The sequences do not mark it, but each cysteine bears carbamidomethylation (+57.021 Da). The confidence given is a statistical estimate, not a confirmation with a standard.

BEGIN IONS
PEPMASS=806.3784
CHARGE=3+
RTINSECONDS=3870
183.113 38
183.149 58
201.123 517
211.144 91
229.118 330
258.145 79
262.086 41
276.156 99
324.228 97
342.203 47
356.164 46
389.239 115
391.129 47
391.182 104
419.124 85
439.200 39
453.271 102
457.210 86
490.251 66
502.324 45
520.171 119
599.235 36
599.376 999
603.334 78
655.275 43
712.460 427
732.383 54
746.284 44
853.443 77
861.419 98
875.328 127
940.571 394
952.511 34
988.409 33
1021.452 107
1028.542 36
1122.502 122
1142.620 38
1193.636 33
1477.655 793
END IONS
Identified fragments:
853.443  y8
952.511  y9 +V
Potential peptides:
1. EGLQMALEDEGYEVFTASDGKK | weak
Measured neutral mass: 2416.113 Da

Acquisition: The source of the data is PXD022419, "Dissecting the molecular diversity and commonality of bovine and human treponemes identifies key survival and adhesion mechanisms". Experimental condition: organism: Treponema phagedenis; material: cell pellet. Proteins were digested with trypsin. Mass spectrometer used: Q Exactive.